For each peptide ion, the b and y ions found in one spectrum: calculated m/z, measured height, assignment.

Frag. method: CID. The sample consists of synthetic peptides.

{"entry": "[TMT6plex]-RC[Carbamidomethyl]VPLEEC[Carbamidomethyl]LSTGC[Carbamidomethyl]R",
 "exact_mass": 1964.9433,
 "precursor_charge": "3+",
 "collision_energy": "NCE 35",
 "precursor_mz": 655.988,
 "ions": {"247.113": [3, "y4++"], "273.655": [5, "b2++"], "323.189": [5, "b3++"], "335.150": [3, "y2"], "371.715": [14, "b4++"], "386.271": [5, "b1"], "392.171": [14, "y3"], "427.186": [3, "y7++"], "428.257": [22, "b5++"], "493.219": [92, "y4"], "546.302": [5, "b2"], "556.229": [14, "y9++"], "557.300": [70, "b7++"], "580.251": [84, "y5"], "637.315": [100, "b8++"], "645.370": [22, "b3"], "661.297": [3, "y11++"], "693.335": [62, "y6"], "737.373": [22, "b10++"], "787.897": [8, "b11++"], "790.847": [5, "y13++"], "816.408": [22, "b12++"], "853.365": [32, "y7"], "855.507": [11, "b5"], "896.423": [35, "b13++"], "982.408": [27, "y8"], "984.550": [11, "b6"], "1111.451": [22, "y9"], "1113.592": [5, "b7"], "1321.588": [5, "y11"]}}

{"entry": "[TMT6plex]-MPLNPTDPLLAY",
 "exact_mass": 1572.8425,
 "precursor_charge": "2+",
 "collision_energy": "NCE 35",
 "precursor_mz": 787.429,
 "ions": {"361.211": [8, "b1"], "571.348": [12, "b3"], "576.339": [48, "y5"], "685.390": [32, "b4"], "691.366": [4, "y6"], "883.491": [8, "b6"], "889.467": [24, "y8"], "998.518": [100, "b7"], "1003.509": [8, "y9"], "1208.655": [12, "b9"], "1213.646": [12, "y11"], "1321.739": [4, "b10"]}}

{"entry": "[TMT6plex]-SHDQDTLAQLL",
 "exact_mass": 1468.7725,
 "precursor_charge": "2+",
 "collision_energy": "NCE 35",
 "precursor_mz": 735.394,
 "ions": {"513.756": [6, "b7++"], "549.275": [26, "b8++"], "557.366": [8, "y5"], "613.304": [100, "b9++"], "669.846": [68, "b10++"], "697.347": [4, "b4"], "812.374": [2, "b5"], "1026.505": [6, "b7"], "1097.542": [10, "b8"]}}

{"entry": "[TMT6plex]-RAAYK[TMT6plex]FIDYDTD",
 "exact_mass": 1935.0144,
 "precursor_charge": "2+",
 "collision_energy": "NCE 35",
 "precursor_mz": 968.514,
 "ions": {"386.271": [1, "b1"], "598.371": [5, "b6++"], "654.913": [5, "b7++"], "691.409": [2, "b4"], "704.845": [4, "y9++"], "712.427": [100, "b8++"], "793.958": [6, "b9++"], "851.472": [91, "b10++"], "888.362": [2, "y7"], "901.996": [9, "b11++"], "1550.758": [1, "y11"]}}

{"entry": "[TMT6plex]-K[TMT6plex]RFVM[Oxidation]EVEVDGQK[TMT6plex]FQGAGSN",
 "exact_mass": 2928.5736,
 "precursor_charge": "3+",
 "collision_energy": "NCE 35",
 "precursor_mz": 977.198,
 "ions": {"372.268": [1, "b2++"], "405.173": [1, "y5"], "445.802": [1, "b3++"], "495.337": [1, "b4++"], "533.231": [1, "y6"], "568.854": [3, "b5++"], "587.428": [6, "b1"], "633.376": [12, "b6++"], "669.336": [3, "y11++"], "680.300": [3, "y7"], "682.910": [4, "b7++"], "743.529": [1, "b2"], "747.431": [14, "b8++"], "783.391": [1, "y13++"], "796.965": [12, "b9++"], "854.479": [100, "b10++"], "882.990": [19, "b11++"], "890.598": [5, "b3"], "897.447": [6, "y15++"], "947.019": [17, "b12++"], "989.666": [1, "b4"], "1020.499": [4, "y17++"], "1037.558": [6, "y8"], "1094.033": [8, "y18++"], "1125.648": [13, "b13++"], "1165.616": [3, "y9"], "1199.182": [10, "b14++"], "1222.638": [58, "y10"], "1263.211": [10, "b15++"], "1265.744": [3, "b6"], "1291.722": [3, "b16++"], "1327.241": [3, "b17++"], "1337.665": [9, "y11"], "1355.751": [13, "b18++"], "1436.733": [5, "y12"], "1565.776": [1, "y13"], "1664.844": [1, "y14"], "1707.950": [3, "b10"]}}

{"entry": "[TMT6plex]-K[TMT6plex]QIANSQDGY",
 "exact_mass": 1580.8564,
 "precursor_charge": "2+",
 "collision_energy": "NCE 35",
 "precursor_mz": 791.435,
 "ions": {"507.329": [12, "b5++"], "550.845": [5, "b6++"], "569.220": [1, "y5"], "587.428": [6, "b1"], "614.874": [12, "b7++"], "672.388": [100, "b8++"], "683.263": [2, "y6"], "700.899": [23, "b9++"], "715.487": [11, "b2"], "754.300": [2, "y7"], "828.571": [6, "b3"], "867.384": [3, "y8"], "899.608": [6, "b4"], "1013.651": [6, "b5"], "1100.683": [3, "b6"]}}

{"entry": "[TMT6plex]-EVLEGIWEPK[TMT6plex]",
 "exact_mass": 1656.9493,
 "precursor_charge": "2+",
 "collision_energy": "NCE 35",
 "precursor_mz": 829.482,
 "ions": {"359.213": [13, "b1"], "376.276": [14, "y1"], "458.281": [13, "b2"], "473.328": [100, "y2"], "544.303": [5, "y7++"], "571.365": [17, "b3"], "602.371": [10, "y3"], "700.408": [34, "b4"], "757.429": [22, "b5"], "788.450": [37, "y4"], "870.513": [39, "b6"], "901.534": [6, "y5"], "958.556": [26, "y6"], "1056.593": [20, "b7"], "1087.599": [13, "y7"], "1185.635": [80, "b8"], "1200.683": [13, "y8"], "1282.688": [3, "b9"], "1299.751": [9, "y9"]}}

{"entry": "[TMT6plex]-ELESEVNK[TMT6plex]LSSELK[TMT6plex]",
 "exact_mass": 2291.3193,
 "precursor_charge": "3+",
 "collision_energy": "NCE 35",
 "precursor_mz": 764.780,
 "ions": {"245.184": [2, "y2++"], "353.221": [2, "y4++"], "359.213": [28, "b1"], "376.276": [95, "y1"], "453.279": [2, "y6++"], "472.297": [24, "b2"], "489.360": [62, "y2"], "601.339": [44, "b3"], "618.402": [22, "y3"], "631.908": [45, "y7++"], "688.371": [28, "b4"], "688.929": [26, "y8++"], "694.395": [87, "b8++"], "705.434": [40, "y4"], "738.464": [51, "y9++"], "750.937": [100, "b9++"], "792.466": [76, "y5"], "794.453": [34, "b10++"], "802.985": [5, "y10++"], "817.414": [52, "b5"], "837.969": [42, "b11++"], "846.501": [72, "y11++"], "902.491": [95, "b12++"], "905.551": [36, "y6"], "911.022": [41, "y12++"], "916.482": [42, "b6"], "959.033": [60, "b13++"], "967.564": [99, "y13++"], "1030.525": [22, "b7"], "1262.808": [6, "y7"], "1376.851": [6, "y8"], "1387.783": [5, "b8"], "1475.920": [1, "y9"], "1500.867": [2, "b9"], "1674.931": [2, "b11"]}}